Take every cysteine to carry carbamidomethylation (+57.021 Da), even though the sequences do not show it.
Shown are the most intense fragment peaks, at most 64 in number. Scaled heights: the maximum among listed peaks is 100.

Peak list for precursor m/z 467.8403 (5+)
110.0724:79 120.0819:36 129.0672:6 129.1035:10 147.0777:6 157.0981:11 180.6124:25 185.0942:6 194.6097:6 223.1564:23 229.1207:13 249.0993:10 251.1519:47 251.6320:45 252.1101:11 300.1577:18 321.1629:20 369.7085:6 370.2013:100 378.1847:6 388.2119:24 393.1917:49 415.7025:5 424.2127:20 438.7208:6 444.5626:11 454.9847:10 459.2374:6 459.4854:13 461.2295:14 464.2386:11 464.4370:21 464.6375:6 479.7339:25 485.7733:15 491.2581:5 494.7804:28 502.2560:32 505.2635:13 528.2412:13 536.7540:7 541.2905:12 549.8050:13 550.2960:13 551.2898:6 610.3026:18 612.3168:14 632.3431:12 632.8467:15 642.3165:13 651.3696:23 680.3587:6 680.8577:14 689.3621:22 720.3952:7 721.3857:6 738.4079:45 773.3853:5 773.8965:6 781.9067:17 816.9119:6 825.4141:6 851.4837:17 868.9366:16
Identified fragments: 370.2013 (b3-H2O); 110.0724 (imm H); 251.1519 (b2); 251.6320 (b4++); 738.4079 (y6); 120.0819 (imm F); 502.2560 (b4); 494.7804 (y8++); 479.7339 (b9++); 388.2119 (b3); 651.3696 (y5); 223.1564 (a2); 689.3621 (y11++); 464.4370 (precursor-NH3^5); 300.1577 (b5++); 781.9067 (y13++); 851.4837 (y7); 868.9366 (y15++); 485.7733 (y8-H2O++); 632.8467 (y10++ iso1); 680.8577 (y11-NH3++); 550.2960 (y9-NH3++); 528.2412 (b10-NH3++); 549.8050 (y9-H2O++); 505.2635 (PNRH internal); 632.3431 (y10++); 252.1101 (HN internal); 464.2386 (precursor-H2O^5); 157.0981 (PS-CO internal); 129.1035 (y1-H2O); 720.3952 (y6-H2O); 536.7540 (b10++); 464.6375 (precursor-NH3^5 iso1); 369.7085 (y6++); 816.9119 (y14-NH3++); 680.3587 (y11-H2O++); 378.1847 (b7-H2O++); 185.0942 (PS internal); 721.3857 (y6-NH3); 825.4141 (y14++); 194.6097 (b3++); 773.3853 (y13-NH3++); 415.7025 (b8++)
Shortlist:
1) HLHNPSSGQNFQHLSPNRHK (very strong)
Molecular formula: C100H151N37O29
Calculated monoisotopic mass: 2334.1478 Da
Error: +7.4 ppm
Taxon: Homo sapiens
Neutral mass: 2334.165 Da
Order not shown by the fragments: H1-L2, F11-Q12, P16-K20

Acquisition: Organism of origin: Homo sapiens. Proteolytic enzyme: trypsin. How were the ions fragmented? By HCD.